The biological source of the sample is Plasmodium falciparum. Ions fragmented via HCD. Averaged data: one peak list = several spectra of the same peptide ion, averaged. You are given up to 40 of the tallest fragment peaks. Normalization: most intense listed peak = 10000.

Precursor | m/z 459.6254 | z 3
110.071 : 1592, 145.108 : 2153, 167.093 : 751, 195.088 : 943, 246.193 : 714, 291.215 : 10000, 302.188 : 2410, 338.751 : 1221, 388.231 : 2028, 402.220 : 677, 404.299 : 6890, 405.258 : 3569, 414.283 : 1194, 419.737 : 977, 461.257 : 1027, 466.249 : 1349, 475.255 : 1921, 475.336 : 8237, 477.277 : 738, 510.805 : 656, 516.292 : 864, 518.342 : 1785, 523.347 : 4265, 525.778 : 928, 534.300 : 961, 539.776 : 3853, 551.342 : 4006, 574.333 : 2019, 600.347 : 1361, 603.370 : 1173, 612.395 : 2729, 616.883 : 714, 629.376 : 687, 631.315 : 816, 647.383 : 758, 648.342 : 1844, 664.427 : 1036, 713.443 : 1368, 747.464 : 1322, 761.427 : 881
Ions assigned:
m/z 291.215: y1 +K(+144.10)
m/z 404.299: y2 +L
m/z 475.336: y3 +A
m/z 612.395: y4 +H
m/z 713.443: y5 +T
m/z 510.805: y8++ +GHL
m/z 414.283: b3 +(+144.10)-IVG
m/z 551.342: b4 +H
m/z 664.427: b5 +L
m/z 405.258: y6-NH3++
m/z 747.464: b6-H2O
m/z 523.347: a4
m/z 167.093: internal GH-CO
m/z 195.088: internal GH
m/z 110.071: immonium H
m/z 145.108: intact tag
Likeliest peptide: (+144.10)-IVGHLTHALK(+144.10), 99%
Elemental formula: C58[13C]6H109N17[15N]2O14; Theoretical neutral mass: 1375.8543 Da; Bonds covered: 8 of 9; Order taken from the database: I1-V2